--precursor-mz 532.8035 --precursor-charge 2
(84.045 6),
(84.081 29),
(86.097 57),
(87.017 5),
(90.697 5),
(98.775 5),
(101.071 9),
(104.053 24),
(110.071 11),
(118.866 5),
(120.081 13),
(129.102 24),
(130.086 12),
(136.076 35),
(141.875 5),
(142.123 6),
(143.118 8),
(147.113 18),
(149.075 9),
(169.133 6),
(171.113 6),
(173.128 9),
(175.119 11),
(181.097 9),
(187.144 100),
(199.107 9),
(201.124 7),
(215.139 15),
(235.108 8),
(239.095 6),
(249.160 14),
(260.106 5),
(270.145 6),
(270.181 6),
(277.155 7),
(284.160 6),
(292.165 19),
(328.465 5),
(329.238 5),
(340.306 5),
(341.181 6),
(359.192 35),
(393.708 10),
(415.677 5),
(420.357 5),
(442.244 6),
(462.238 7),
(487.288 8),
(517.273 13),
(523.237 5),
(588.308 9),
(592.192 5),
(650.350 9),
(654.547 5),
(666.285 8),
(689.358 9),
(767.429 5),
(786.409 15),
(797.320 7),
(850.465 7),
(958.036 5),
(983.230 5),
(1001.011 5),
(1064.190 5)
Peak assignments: 147.113: y1, 359.192: y3, 487.288: y4, 650.350: y5, 850.465: y7, 215.139: b2, 129.102: y1-H2O, 130.086: y1-NH3, 341.181: y3-H2O, 284.160: b3-H2O, 187.144: a2, 173.128: int. LS-CO, 201.124: int. LS, 249.160: int. IY-CO, 277.155: int. IY, 292.165: int. YK, 84.081: imm K-NH3, 86.097: imm L/I, 136.076: imm Y
Possible identities:
  TLSIYKPDK, very strong
Mods: none
Molecular formula: C49H81N11O15
Precursor mass error: +1.0 ppm
Cleavages seen: 5 of 8
From protein: Asparagine synthetase [glutamine-hydrolyzing] (ASNS, A0A671WEI7)
Organism: Sparus aurata
Stretches of unproven order: T1-L2, S3-I4, P7-D8

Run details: The sample comes from Sparus aurata. Sample conditions: material: liver; trial: net handling; time: 45 days. Protein digestion was performed with trypsin. MS used: Q Exactive.